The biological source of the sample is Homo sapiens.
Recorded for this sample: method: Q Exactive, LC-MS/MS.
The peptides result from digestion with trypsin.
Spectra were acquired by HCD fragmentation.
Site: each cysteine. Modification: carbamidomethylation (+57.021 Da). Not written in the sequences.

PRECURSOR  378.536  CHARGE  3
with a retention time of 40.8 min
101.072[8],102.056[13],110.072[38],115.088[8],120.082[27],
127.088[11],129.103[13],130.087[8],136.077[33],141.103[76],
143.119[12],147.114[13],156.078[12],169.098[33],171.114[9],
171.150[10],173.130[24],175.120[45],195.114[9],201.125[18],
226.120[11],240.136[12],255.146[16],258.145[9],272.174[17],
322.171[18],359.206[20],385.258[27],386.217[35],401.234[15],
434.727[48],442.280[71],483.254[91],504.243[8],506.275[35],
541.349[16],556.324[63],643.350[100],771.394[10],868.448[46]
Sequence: PAPPQHFSPR [confident]
PTMs: none | Molecular formula: C52H76N16O13 | Theoretical neutral mass: 1132.5778 Da | Bond coverage: 8 of 9 | Neutral mass: 1132.586 Da
Peak identities: y1 (175.12) | y2 (272.17) | y3 (359.21) | y4 (506.28) | y5^2 (322.17) | y6 (771.39) | y7 (868.45) | y7^2 (434.73) | y8^2 (483.25) | b2 (169.10) | y2-NH3 (255.15) | a2 (141.10) | int. PP (195.11) | int. PQ (226.12) | Imm-Q (101.07) | Imm-H (110.07) | Imm-F (120.08)